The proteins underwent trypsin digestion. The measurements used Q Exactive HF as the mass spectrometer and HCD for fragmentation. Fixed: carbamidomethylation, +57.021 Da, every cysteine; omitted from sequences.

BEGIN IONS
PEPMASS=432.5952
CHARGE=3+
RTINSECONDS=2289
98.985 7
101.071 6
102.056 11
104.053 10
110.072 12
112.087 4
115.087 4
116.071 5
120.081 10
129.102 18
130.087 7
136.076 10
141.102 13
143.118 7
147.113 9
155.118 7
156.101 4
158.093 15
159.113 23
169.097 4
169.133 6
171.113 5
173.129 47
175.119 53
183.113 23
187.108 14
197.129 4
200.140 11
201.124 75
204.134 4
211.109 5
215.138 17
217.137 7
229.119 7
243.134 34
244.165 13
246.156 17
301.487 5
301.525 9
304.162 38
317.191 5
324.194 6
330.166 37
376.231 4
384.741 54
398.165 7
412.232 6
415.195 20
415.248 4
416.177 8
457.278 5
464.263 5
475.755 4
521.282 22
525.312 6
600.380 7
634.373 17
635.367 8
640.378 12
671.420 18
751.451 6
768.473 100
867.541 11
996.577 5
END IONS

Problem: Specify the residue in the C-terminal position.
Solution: The residue is lysine (K).

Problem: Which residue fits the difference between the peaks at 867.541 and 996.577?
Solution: The gap is 129.036, which matches glutamate (E), residue mass 129.043.

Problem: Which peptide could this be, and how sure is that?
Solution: VSLEVPASRLPK
Estimated probability: 0.99

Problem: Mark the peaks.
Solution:
imm(E)	102.056
imm(R-NH3)	112.087
y1-H2O+	129.102
y1-NH3+	130.087
y1+	147.113
a2+	159.113
b2-H2O+	169.097
b2+	187.108
y2+	244.165
int SLE	330.166
y7-NH3++	376.231
y7++	384.741
int PASR	412.232
int PASRL	525.312
y5+	600.380
y6+	671.420
y7-NH3+	751.451
y7+	768.473
y8+	867.541
y9+	996.577

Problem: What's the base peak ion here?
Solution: At m/z 768.473: y7+, corresponding to the last 7 residues (PASRLPK), charge 1+.

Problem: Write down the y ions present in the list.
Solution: y1, y2, y5, y6, y7, y8 and y9.